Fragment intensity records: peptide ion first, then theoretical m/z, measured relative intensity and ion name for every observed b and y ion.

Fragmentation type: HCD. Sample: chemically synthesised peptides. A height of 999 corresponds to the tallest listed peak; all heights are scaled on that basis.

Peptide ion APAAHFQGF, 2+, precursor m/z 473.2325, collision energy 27
166.09 210 y1
169.10 150 b2
223.11 240 y2
240.13 40 b3
351.17 30 y3
353.67 10 y6^2
362.18 50 b7^2
390.69 50 b8^2
437.71 999 y8^2
448.23 60 b5
498.23 30 y4
595.30 60 b6
635.29 50 y5
706.33 70 y6
723.36 140 b7
777.37 290 y7
780.38 100 b8
874.42 100 y8

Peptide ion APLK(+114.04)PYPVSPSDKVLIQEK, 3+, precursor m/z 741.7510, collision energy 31
147.11 140 y1
169.10 220 b2
276.16 110 y2
282.18 100 b3
392.72 40 b6^2
404.21 130 y3
429.28 70 y7^2
441.25 220 b7^2
490.78 50 b8^2
524.32 679 b4
534.30 80 b9^2
578.83 559 y10^2
621.37 30 b5
622.35 350 y11^2
630.38 190 y5
720.41 999 y13^2
729.45 130 y6
784.44 410 b6
797.44 40 b14^2
801.94 160 y14^2
850.47 899 y15^2
853.98 70 b15^2
857.55 70 y7
881.49 60 b7
910.52 50 b16^2
971.54 180 y16^2
980.56 80 b8
1028.08 60 y17^2
1059.60 110 y9
1067.59 180 b9
1156.66 370 y10
1164.64 40 b10
1243.69 280 y11
1342.76 50 y12
1366.70 30 b12
1439.81 90 y13

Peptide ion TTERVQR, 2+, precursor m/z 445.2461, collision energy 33
175.12 999 y1
203.10 410 b2
279.68 577 y4^2
303.18 218 y2
344.20 102 y5^2
394.72 295 y6^2
402.25 525 y3
488.25 205 b4
587.31 154 b5
687.39 256 y5
715.37 525 b6

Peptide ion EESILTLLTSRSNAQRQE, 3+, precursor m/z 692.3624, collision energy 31
148.06 40 y1
259.09 130 b2
346.12 70 b3
432.22 10 y3
459.21 30 b4
494.75 20 y8^2
538.27 60 y9^2
560.28 10 y4
588.79 210 y10^2
631.32 10 y5
645.33 360 y11^2
701.87 380 y12^2
752.40 999 y13^2
808.94 929 y14^2
832.39 20 y7
865.48 130 y15^2
900.48 30 b16^2
909.00 440 y16^2
973.52 20 y17^2

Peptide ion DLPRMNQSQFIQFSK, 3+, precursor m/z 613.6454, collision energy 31
147.11 90 y1
229.12 250 b2
234.14 140 y2
381.21 230 y3
428.21 60 b7^2
471.73 20 b8^2
509.27 180 y4
609.29 30 b10^2
622.36 270 y5
727.36 90 b6
769.42 440 y6
805.91 999 y13^2
855.41 100 b7
897.48 160 y7
942.45 30 b8
984.51 90 y8
1070.50 100 b9
1217.57 20 b10

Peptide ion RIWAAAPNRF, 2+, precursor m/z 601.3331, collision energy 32
166.09 182 y1
270.19 73 b2
322.19 36 y2
456.27 54 b3
518.79 527 b9^2
527.31 109 b4
533.28 164 y4
598.35 309 b5
604.32 145 y5
669.38 999 b6
675.36 182 y6
746.39 236 y7
766.44 18 b7
880.48 182 b8
932.47 400 y8
1045.56 309 y9

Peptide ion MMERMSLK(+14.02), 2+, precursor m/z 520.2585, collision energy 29
161.13 959 y1
263.09 80 b2
274.21 70 y2
324.70 320 y5^2
454.74 180 y7^2
548.23 130 b4
648.39 80 y5
766.30 310 b6
777.43 260 y6
879.39 999 b7
908.47 210 y7

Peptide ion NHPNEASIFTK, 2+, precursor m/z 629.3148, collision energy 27
147.11 40 y1
248.16 100 y2
252.11 939 b2
349.16 10 b3
395.23 60 y3
503.76 100 y9^2
508.31 10 y4
556.26 10 b10^2
572.29 120 y10^2
592.25 10 b5
595.34 20 y5
666.38 30 y6
750.32 30 b7
795.42 10 y7
863.40 60 b8
909.47 30 y8
1006.52 999 y9
1010.47 60 b9
1111.52 20 b10

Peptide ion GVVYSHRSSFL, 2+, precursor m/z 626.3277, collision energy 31
132.10 80 y1
157.10 380 b2
256.17 539 b3
279.17 90 y2
373.70 80 y6^2
400.21 50 b7^2
417.22 170 y7^2
443.73 40 b8^2
487.25 170 b9^2
498.75 519 y8^2
548.28 699 y9^2
560.78 130 b10^2
597.82 50 y10^2
609.34 190 y5
746.39 370 y6
799.42 40 b7
833.43 939 y7
973.48 70 b9
996.49 999 y8
1095.56 300 y9

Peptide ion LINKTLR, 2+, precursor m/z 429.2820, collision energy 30
175.12 100 y1
227.18 80 b2
259.18 10 y4^2
288.20 40 y2
316.20 50 y5^2
372.74 140 y6^2
389.25 220 y3
469.31 30 b4
517.35 50 y4
631.39 999 y5
744.47 270 y6

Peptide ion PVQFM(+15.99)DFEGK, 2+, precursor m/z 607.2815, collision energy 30
147.11 160 y1
197.13 929 b2
204.13 509 y2
325.19 649 b3
333.18 160 y3
445.19 20 y7^2
472.26 90 b4
480.25 310 y4
509.22 120 y8^2
558.76 70 y9^2
595.27 210 y5
619.29 50 b5
734.32 160 b6
742.31 260 y6
881.39 40 b7
889.38 789 y7
1010.43 90 b8
1017.43 999 y8
1116.50 390 y9

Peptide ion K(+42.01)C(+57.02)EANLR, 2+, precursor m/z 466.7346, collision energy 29
175.12 200 y1
288.20 110 y2
331.14 220 b2
381.68 50 y6^2
402.25 110 y3
460.19 80 b3
473.28 380 y4
602.33 999 y5
762.36 989 y6

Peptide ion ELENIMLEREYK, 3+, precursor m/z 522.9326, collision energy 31
147.11 200 y1
243.13 90 b2
298.16 30 y4^2
310.18 370 y2
362.68 110 y5^2
419.23 460 y6^2
439.22 10 y3
484.75 999 y7^2
541.29 539 y8^2
595.32 120 y4
598.31 719 y9^2
599.30 110 b5
662.83 909 y10^2
719.37 80 y11^2
724.36 230 y5
837.45 380 y6
968.49 400 y7
1081.57 40 y8
1195.61 10 y9

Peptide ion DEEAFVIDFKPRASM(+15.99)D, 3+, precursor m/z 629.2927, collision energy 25
134.04 70 y1
245.08 779 b2
374.12 290 b3
445.16 120 b4
484.24 100 y8^2
541.75 80 y9^2
592.22 20 b5
598.29 280 y10^2
647.83 370 y11^2
691.29 20 b6
692.30 210 y6
721.36 619 y12^2
756.88 799 y13^2
820.40 50 y7
821.40 999 y14^2
876.92 10 b15^2
885.92 20 y15^2
967.47 40 y8
1082.49 70 y9
1195.58 50 y10